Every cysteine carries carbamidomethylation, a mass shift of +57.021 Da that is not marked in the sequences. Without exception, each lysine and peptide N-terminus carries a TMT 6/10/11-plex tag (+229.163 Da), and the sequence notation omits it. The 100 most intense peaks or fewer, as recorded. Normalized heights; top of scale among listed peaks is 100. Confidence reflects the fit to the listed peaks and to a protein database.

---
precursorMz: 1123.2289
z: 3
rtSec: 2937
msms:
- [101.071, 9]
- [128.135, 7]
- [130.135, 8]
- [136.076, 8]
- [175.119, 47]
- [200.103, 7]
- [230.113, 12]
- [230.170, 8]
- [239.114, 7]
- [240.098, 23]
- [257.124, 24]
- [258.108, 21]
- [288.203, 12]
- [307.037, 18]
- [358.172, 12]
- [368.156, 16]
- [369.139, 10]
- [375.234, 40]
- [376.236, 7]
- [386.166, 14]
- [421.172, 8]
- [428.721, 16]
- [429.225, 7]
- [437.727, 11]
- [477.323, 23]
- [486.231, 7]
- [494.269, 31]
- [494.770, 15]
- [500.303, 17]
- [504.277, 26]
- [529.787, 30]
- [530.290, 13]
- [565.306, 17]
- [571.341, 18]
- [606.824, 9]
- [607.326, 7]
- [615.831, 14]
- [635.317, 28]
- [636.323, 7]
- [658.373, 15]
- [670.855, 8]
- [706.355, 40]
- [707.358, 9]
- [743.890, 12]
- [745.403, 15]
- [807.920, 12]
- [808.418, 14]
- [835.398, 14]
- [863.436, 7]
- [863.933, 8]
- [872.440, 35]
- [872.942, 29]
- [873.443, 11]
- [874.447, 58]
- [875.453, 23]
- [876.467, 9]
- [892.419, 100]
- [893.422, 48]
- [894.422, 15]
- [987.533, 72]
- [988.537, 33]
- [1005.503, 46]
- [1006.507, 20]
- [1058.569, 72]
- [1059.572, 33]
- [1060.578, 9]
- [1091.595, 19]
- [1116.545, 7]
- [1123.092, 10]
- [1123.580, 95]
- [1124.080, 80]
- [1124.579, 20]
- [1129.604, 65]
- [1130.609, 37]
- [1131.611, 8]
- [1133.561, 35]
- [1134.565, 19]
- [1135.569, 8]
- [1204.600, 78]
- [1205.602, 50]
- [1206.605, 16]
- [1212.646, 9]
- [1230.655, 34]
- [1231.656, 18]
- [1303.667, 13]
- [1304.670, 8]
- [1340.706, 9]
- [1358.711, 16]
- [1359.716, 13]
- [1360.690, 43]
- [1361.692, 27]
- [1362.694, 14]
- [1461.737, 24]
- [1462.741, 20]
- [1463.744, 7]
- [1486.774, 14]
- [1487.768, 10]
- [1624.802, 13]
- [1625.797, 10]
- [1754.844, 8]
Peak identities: y1 = 175.119 | y2 = 288.203 | y3 = 375.234 | y4 = 504.277 | y5 = 635.317 | y6 = 706.355 | y7 = 835.398 | y8 = 892.419 | y9 = 1005.503 | y10 = 1133.561 | y11 = 1204.600 | y12 = 1303.667 | y13 = 1360.690 | y14 = 1461.737 | y15 = 1624.802 | b3 = 500.303 | b4 = 571.341 | b5 = 658.373 | b6 = 745.403 | b7 = 874.447 | b8 = 987.533 | b9 = 1058.569 | b10 = 1129.604 | b11 = 1230.655 | b12 = 1358.711 | b13 = 1486.774 | y10-NH3 = 1116.545 | b11-H2O = 1212.646 | b12-H2O = 1340.706 | internal AQ = 200.103 | internal TQ = 230.113 | internal QE-H2O = 240.098 | internal QQ = 257.124 | internal QE = 258.108 | internal TQQ = 358.172 | internal QQE-H2O = 368.156 | internal QQE = 386.166 | internal QEY = 421.172 | internal TQQQ = 486.231 | Q immonium = 101.071 | Y immonium = 136.076 | whole tag = 230.170 | tag reporter = 128.135 | tag reporter = 130.135 | y3 isotope = 376.236 | y5 isotope = 636.323 | y6 isotope = 707.358 | b7 isotope = 875.453 | y8 isotope = 893.422 | y8 2nd isotope = 894.422 | b8 isotope = 988.537 | y9 isotope = 1006.507 | b9 isotope = 1059.572 | b9 2nd isotope = 1060.578 | b10 isotope = 1130.609 | b10 2nd isotope = 1131.611 | y10 isotope = 1134.565 | y10 2nd isotope = 1135.569 | y11 isotope = 1205.602 | y11 2nd isotope = 1206.605 | b11 isotope = 1231.656 | y12 isotope = 1304.670 | b12 isotope = 1359.716 | y13 isotope = 1361.692 | y13 2nd isotope = 1362.694 | y14 isotope = 1462.741 | y14 2nd isotope = 1463.744 | b13 isotope = 1487.768 | y15 isotope = 1625.797
Top candidate: AAQASSEIAATQQQEYTGVAQIGEAMESIR
How sure: near certain
Could also be: none found
PTMs: only the fixed ones; Monoisotopic mass: 3366.6565 Da; Share of listed intensity explained: 73%; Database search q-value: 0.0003

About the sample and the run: Material from Oceanidesulfovibrio marinus was analysed. Conditions of this sample: run type: fraction series; strain: CS1; material: cells. The enzyme used for digestion was trypsin. Fragmentation: HCD; instrument: Q Exactive Plus.